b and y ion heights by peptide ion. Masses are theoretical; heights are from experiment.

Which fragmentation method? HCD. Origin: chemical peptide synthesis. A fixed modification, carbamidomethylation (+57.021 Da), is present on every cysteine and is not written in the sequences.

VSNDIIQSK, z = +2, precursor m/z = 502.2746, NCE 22
817.441	100 "y7"
904.473	83 "y8"
187.108	55 "b2"
475.287	46 "y4"
703.398	26 "y6"
362.203	22 "y3"
588.372	22 "y5"
409.224	21 "y7++"
234.145	19 "y2"
416.178	19 "b4"
452.740	15 "y8++"
529.262	15 "b5"
642.346	6 "b6"
770.404	6 "b7"
147.113	4 "y1"
301.151	4 "b3"
857.436	1 "b8"

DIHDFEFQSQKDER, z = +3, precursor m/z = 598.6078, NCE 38
304.162	100 "y2"
762.374	44 "y6"
757.315	26 "b6"
175.119	23 "y1"
481.204	20 "b4"
366.177	19 "b3"
547.283	19 "y4"
419.188	17 "y3"
628.273	12 "b5"
675.342	12 "y5"
890.433	10 "y7"
1037.501	9 "y8"
519.254	5 "y8++"
657.310	5 "y10++"
714.823	5 "y11++"
904.384	5 "b7"
1166.544	4 "y9"
381.691	3 "y6++"
1313.612	3 "y10"
445.720	2 "y7++"
583.775	2 "y9++"
783.353	2 "y12++"
1428.639	2 "y11"
274.145	1 "y4++"
379.161	1 "b6++"

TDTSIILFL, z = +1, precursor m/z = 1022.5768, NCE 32
518.246	100 "b5"
217.082	84 "b2"
318.130	77 "b3"
405.162	65 "b4"
279.170	58 "y2"
631.330	47 "b6"